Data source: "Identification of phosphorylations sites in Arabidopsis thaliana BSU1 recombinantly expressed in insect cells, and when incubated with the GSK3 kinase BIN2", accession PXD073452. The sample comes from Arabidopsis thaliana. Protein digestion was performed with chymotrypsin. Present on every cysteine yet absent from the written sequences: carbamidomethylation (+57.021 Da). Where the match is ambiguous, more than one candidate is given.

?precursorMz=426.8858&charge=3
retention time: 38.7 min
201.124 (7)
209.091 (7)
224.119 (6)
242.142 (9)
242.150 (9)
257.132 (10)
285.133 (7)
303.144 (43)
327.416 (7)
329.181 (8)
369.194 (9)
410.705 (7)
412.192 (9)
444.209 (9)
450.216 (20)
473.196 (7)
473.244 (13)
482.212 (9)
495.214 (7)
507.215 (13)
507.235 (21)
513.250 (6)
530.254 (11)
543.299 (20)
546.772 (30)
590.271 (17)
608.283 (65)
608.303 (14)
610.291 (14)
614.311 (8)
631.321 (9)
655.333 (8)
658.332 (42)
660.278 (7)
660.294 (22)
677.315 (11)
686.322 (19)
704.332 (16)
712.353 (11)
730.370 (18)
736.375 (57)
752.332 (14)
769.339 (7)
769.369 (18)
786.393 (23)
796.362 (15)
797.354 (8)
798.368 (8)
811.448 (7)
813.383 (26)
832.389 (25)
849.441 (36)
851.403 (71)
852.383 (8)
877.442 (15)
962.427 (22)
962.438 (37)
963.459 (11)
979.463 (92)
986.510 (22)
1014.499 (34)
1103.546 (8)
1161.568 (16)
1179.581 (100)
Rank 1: VSLQDKTGFHF
Conf.: high
PTMs: none
Calculated mass: 1277.6404 Da
Error: -3.8 ppm
Bond coverage: 9 of 10
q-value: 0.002
Protein: Chymotrypsinogen A (P00766)
Residues whose order the peaks leave open: H10-F11
Peak identities:
- 303.14: y2
- 450.22: y3
- 507.24: y4
- 608.28: y5
- 736.38: y6
- 851.40: y7
- 979.46: y8
- 546.77: y9 2+
- 1179.58: y10
- 285.13: y2-H2O
- 590.27: y5-H2O
- 962.44: y8-NH3
- 1161.57: y10-H2O
- 201.12: internal SL
- 242.15: internal LQ
- 329.18: internal SLQ
- 444.21: internal SLQD